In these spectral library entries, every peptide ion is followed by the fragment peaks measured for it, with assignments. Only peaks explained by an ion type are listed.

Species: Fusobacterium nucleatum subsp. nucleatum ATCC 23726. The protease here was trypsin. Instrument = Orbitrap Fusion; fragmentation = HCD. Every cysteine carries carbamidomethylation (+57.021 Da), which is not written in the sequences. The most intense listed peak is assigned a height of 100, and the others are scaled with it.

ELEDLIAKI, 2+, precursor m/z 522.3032
102.055	33	a1
132.102	10	y1
185.129	3	internal IA
199.181	8	internal LI-CO
200.140	67	internal AK
201.124	10	internal DL-CO
215.139	100	a2
225.124	38	b2-H2O
227.067	14	internal ED-H2O
227.176	7	internal LI
229.119	17	internal DL
243.135	15	b2
243.171	12	y2-NH3
245.077	48	internal ED
260.197	68	y2
313.224	10	y3-H2O
331.235	61	y3
340.151	9	internal LED-H2O
342.203	17	internal DLI
354.167	19	b3-H2O
358.162	41	internal LED
413.240	7	internal DLIA
426.309	3	y4-H2O
444.319	24	y4
469.194	54	b4-H2O
471.246	10	internal LEDL
487.204	4	b4
557.403	12	y5
582.278	8	b5-H2O
672.430	14	y6
783.462	7	y7-H2O
801.473	15	y7
Conf.: 0.99

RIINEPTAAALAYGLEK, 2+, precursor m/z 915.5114
147.113	31	y1
171.113	10	internal GL
215.139	6	internal LE-CO
221.092	8	internal YG
235.108	7	internal AY
243.134	7	internal LE
256.166	6	internal AAL
258.145	55	y2-H2O
276.156	45	y2
292.130	12	internal AYG
300.156	6	internal GLE
334.176	8	internal YGL
389.240	20	y3
405.214	6	internal LAYG
439.249	38	b8-H2O++
446.262	55	y4
448.255	20	b8++
463.220	6	internal YGLE
475.262	10	b9-NH3++
483.773	66	b9++
497.320	8	b4
510.781	8	b10-NH3++
519.292	56	b10++
575.834	24	b11++
598.368	15	a5
609.327	48	y5
611.351	13	b12++
626.364	36	b5
680.363	24	y6
793.448	10	y7
806.454	8	b7-H2O
824.466	9	b7
864.483	6	y8
895.502	20	b8
906.504	7	prec-H2O++
907.005	13	prec-NH3++
938.544	10	a9
966.539	30	b9
1009.582	21	a10
1020.550	9	b10-NH3
1037.576	100	b10
1122.665	32	a11
1150.661	36	b11
1193.702	37	a12
1204.662	14	y12
1221.698	65	b12
1356.767	33	a13
1384.761	20	b13
1413.787	12	a14
1424.756	6	b14-NH3
1441.782	40	b14
1526.873	31	a15
1554.866	13	b15
1655.918	9	y16-H2O
1656.917	11	y16-H2O M+1
1683.907	15	b16
Conf.: 0.99